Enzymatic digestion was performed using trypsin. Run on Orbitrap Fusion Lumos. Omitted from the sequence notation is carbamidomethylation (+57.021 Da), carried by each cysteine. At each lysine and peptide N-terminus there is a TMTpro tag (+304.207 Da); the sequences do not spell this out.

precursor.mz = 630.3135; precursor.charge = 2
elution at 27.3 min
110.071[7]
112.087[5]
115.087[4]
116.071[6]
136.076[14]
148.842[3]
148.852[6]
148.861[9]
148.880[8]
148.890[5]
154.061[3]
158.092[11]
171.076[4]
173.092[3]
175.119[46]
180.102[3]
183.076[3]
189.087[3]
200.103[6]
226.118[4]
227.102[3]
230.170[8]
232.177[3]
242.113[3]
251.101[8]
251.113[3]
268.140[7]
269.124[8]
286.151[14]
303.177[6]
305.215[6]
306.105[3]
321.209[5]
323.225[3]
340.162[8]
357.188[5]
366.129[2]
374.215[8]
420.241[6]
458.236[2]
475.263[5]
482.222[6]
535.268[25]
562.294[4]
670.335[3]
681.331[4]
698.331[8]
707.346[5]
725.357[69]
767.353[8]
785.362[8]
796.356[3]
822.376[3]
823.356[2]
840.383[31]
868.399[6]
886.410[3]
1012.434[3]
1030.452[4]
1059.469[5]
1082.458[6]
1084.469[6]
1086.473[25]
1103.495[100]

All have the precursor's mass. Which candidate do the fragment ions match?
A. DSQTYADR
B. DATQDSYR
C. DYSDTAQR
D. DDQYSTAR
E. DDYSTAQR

Answer: E
In terms of matched b and y ions, the counts are 3 for A, 3 for B, 9 for C, 5 for D and 12 for E.

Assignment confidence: very high
Peak labels: y1 +R (175.119), y2 +Q (303.177), y3 +A (374.215), y4 +T (475.263), y5 +S (562.294), y6 +Y (725.357), y7 +D (840.383), b1 +D (420.241), b2 +D (535.268), b3 +Y (698.331), b4 +S (785.362), b5 +T (886.410), y1-NH3 (158.092), y2-NH3 (286.151), y3-NH3 (357.188), y4-NH3 (458.236), y6-H2O (707.346), y7-H2O (822.376), y7-NH3 (823.356), b4-H2O (767.353), b5-H2O (868.399), a3 (670.335), int ST-H2O (171.076), int TA (173.092), int ST (189.087), int AQ (200.103), int YS (251.101), int DYS (366.129), Imm-R-NH3 (112.087), Imm-Y (136.076), whole tag (305.215)